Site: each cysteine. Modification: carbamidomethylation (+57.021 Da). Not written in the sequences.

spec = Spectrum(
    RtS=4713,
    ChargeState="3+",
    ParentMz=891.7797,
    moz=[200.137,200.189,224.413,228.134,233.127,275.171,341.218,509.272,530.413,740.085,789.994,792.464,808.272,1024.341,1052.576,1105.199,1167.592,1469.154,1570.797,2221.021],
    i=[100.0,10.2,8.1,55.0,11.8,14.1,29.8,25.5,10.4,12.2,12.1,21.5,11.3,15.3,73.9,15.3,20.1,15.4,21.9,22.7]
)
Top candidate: NLLTTSDEEKEFVDPYALVSFAGK
How sure: probable
Runners-up: none close
Elemental formula: C121H185N27O41
Monoisotopic mass: 2672.3221 Da
Precursor error: -1.8 ppm
Explained intensity: 63%
Bond coverage: 6 of 23
Precursor neutral mass: 2672.317 Da
Order taken from the database: N1-L2, T4-D14, P15-Y16, A17-V19, S20-F21, A22-K24
Interpreted peaks: 200.137 -> a2, 228.134 -> b2, 275.171 -> y3, 341.218 -> b3, 509.272 -> y5, 792.464 -> y8, 1052.576 -> y10

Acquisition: Biological source: Schistosoma mansoni. Sample details: material: esophageal fragment of adult worm; time: adult, 45 days after mouse infection. Cleaved with trypsin. Note that the instrument was Q Exactive HF.